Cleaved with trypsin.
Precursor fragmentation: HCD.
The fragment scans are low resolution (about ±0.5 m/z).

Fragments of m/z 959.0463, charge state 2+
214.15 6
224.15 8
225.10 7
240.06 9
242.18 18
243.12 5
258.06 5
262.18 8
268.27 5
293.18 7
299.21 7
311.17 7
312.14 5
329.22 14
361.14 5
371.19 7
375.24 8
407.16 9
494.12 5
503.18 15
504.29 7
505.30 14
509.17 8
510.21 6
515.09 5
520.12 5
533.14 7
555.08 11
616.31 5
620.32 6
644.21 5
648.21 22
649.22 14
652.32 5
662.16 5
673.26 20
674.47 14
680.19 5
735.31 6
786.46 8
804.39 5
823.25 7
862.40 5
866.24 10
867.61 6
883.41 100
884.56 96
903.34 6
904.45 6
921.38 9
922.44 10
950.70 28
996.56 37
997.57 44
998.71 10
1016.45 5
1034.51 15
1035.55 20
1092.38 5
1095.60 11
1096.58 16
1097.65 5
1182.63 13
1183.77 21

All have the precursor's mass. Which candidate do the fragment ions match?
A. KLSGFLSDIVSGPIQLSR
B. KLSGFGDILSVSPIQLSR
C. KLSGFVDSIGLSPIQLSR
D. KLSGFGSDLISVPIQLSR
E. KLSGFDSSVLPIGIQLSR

E

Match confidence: 99%
Fragment annotation: 262.18 y_2, 375.24 y_3, 503.18 y_4, 616.31 y_5, 673.26 y_6, 786.46 y_7, 883.41 y_8, 996.56 y_9, 1095.60 y_10, 1182.63 y_11, 242.18 b_2, 329.22 b_3, 533.14 b_5, 648.21 b_6, 735.31 b_7, 921.38 b_9, 1034.51 b_10, 224.15 b_2-H2O, 311.17 b_3-H2O, 804.39 b_8-H2O, 903.34 b_9-H2O, 1016.45 b_10-H2O, 214.15 a_2, 505.30 a_5, 620.32 a_6, 504.29 y_4 13C